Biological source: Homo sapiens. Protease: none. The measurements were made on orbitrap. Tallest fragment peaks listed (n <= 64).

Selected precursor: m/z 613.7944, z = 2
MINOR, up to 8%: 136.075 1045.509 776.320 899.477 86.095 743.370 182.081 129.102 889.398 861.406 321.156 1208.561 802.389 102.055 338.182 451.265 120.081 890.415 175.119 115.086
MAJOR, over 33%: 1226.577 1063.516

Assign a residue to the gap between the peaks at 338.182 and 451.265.
Between the peaks lies a gap of 113.083, matching leucine or isoleucine (L/I), for which the residue mass is 113.084.

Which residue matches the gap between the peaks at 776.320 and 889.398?
Gap: 113.078 | Match: leucine or isoleucine (L/I) | Residue mass: 113.084

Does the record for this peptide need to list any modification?
Yes, namely cyclisation to pyroglutamate on the N-terminus.

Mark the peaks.
imm. L/I (86.10), imm. E (102.06), imm. Y (136.08), y(1) (182.08), y(2)-NH3 (321.16), y(2) (338.18), y(3) (451.27), y(5) (743.37), b(6) (776.32), a(7) (861.41), b(7) (889.40), y(6) (899.48), b(8) (1045.51), prec (1226.58)

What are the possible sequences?
[Gln->pyro-Glu]-QSEREYIRY, 0.99

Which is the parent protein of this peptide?
Intermembrane lipid transfer protein VPS13D (VPS13D, Q5THJ4), residues 4129 to 4137.

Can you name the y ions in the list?
y1, y2, y3, y5 and y6.

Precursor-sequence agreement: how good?
That is an error of +1.2 ppm, since the calculated m/z is 613.7937.

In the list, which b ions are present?
b6, b7 and b8.